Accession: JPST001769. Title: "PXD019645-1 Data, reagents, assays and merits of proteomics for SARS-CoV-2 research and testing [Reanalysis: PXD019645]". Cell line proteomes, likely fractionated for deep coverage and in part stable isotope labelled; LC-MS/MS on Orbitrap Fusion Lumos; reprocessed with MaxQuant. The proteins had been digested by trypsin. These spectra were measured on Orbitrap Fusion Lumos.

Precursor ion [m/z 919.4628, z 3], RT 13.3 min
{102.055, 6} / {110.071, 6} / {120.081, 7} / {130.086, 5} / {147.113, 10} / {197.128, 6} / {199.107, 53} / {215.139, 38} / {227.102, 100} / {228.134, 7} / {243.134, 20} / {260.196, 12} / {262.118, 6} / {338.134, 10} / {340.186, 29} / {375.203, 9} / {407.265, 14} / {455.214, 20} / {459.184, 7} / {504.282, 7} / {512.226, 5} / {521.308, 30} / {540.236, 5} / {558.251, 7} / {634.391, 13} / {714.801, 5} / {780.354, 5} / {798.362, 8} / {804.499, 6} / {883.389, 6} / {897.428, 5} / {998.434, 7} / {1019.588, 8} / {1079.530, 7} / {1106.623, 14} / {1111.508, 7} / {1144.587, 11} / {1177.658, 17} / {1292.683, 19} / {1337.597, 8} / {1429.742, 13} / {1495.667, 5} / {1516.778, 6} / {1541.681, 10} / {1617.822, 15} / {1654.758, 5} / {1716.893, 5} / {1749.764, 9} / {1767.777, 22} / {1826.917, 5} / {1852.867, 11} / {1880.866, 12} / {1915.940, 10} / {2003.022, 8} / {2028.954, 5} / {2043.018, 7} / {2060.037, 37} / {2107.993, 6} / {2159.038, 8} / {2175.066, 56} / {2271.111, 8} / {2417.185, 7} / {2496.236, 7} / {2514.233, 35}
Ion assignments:
m/z 147.113: y1
m/z 260.196: y2
m/z 407.265: y3
m/z 521.308: y4
m/z 634.391: y5
m/z 804.499: y7
m/z 1019.588: y9
m/z 1106.623: y10
m/z 1177.658: y11
m/z 1292.683: y12
m/z 1429.742: y13
m/z 1516.778: y14
m/z 1617.822: y15
m/z 1716.893: y16
m/z 2003.022: y19
m/z 2060.037: y20
m/z 2175.066: y21
m/z 1144.587: y22 2+
m/z 2417.185: y23
m/z 2514.233: y24
m/z 243.134: b2
m/z 340.186: b3
m/z 130.086: y1-NH3
m/z 504.282: y4-NH3
m/z 2043.018: y20-NH3
m/z 1079.530: y21-NH3 2+
m/z 2271.111: y22-NH3
m/z 2496.236: y24-H2O
m/z 215.139: a2
m/z 199.107: int(EP-CO)
m/z 227.102: int(EP)
m/z 228.134: int(QV)
m/z 262.118: int(NF)
m/z 375.203: int(INF)
m/z 455.214: int(PELD)
m/z 102.055: imm. E
m/z 110.071: imm. H
m/z 120.081: imm. F
Putative IDs:
1. IEPELDGSAQVTSHDASTNGLINFIK | firm
Chemical formula: C119H190N32O43
Theoretical neutral mass: 2755.3665 Da
Share of listed intensity explained: 77%
Cleavages seen: 20 of 25
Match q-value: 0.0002
Neutral mass: 2755.367 Da